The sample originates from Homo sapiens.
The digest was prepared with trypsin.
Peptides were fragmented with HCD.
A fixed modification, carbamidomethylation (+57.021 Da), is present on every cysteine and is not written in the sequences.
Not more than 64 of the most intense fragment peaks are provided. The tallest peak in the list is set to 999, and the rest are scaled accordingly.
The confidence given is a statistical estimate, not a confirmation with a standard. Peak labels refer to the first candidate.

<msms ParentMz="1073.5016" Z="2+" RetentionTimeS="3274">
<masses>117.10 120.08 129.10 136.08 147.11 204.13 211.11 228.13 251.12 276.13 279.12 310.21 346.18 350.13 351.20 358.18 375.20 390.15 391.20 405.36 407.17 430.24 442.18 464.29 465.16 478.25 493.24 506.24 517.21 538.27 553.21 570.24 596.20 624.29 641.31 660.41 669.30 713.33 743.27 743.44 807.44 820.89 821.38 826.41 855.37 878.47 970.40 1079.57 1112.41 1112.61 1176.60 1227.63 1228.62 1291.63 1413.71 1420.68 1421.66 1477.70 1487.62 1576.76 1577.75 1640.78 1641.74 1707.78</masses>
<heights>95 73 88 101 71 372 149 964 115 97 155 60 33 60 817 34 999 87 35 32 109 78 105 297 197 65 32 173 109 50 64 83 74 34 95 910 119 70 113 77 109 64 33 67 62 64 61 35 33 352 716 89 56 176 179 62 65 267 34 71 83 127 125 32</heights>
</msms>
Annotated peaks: 147.11 y(1) | 204.13 y(2) | 351.20 y(3) | 464.29 y(4) | 660.41 y(6) | 807.44 y(7) | 878.47 y(8) | 1176.60 y(11) | 1291.63 y(12) | 1420.68 y(13) | 1477.70 y(14) | 820.89 y(15) 2+ | 228.13 b(2) | 375.20 b(3) | 506.24 b(4) | 669.30 b(5) | 855.37 b(7) | 970.40 b(8) | 129.10 y(1)-H2O | 743.44 y(7)-CH4SO | 1112.61 y(11)-CH4SO | 1227.63 y(12)-CH4SO | 1576.76 y(15)-CH4SO | 211.11 b(2)-NH3 | 358.18 b(3)-NH3 | 478.25 a(4) | 641.31 a(5) | 251.12 int. FM-CO | 276.13 int. QF | 279.12 int. FM | 310.21 int. PVI | 350.13 int. YGE | 407.17 int. QFM | 442.18 int. FMY | 465.16 int. YGED | 517.21 int. PSNAM[Oxidation] | 570.24 int. QFMY | 120.08 Imm-F | 136.08 Imm-Y
Candidate sequences:
1) VQFMYGEDPSNAM[Oxidation]PVIFGK - 99%
Modified residues: oxidation on M13
Elemental formula: C97H144N22O29S2
Explained intensity: 84%
Cleavages seen: 14 of 18
Protein: Dedicator of cytokinesis protein 7 (DOCK7, Q96N67)
Position in protein: 587-605
Protein's organism: Homo sapiens
Neutral mass: 2144.989 Da
Residues the ladder does not order: V1-Q2, P9-N11, P14-V15